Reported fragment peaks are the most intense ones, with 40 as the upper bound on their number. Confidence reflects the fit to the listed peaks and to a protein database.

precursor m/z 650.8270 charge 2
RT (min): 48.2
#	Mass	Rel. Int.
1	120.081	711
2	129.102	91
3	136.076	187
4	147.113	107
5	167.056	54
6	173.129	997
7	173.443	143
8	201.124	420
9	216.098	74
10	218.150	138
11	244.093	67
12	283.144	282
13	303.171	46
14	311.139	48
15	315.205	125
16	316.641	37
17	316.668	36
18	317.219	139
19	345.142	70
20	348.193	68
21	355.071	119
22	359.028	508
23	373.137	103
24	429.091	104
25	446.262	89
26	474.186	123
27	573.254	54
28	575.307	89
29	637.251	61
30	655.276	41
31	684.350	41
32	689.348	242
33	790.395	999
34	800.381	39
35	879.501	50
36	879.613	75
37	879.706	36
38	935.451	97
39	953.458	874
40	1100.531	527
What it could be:
1) SLFYTNEEVAK, confident, 99%
Chemical formula: C59H89N13O20; Monoisotopic mass: 1299.6347 Da; Mass error: +3.7 ppm; Bond coverage: 9 of 10; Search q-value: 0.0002; Protein's organism: Homo sapiens; Precursor neutral mass: 1299.639 Da; Residues the ladder does not order: S1-L2
What each peak is: 120.081: imm. F, 129.102: y1-H2O, 136.076: imm. Y, 147.113: y1, 173.129: a2, 201.124: b2, 216.098: int(TN), 218.150: y2, 244.093: int(NE), 283.144: int(FY-CO), 311.139: int(FY), 317.219: y3, 345.142: int(TNE), 348.193: b3, 373.137: int(NEE), 446.262: y4, 474.186: int(TNEE), 575.307: y5, 689.348: y6, 790.395: y7, 935.451: y8-H2O, 953.458: y8, 1100.531: y9

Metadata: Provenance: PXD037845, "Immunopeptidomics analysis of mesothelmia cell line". Sample source (organism): Homo sapiens. The spectra come from peptides that were not subjected to protease digestion. The measurements were made on Orbitrap Fusion.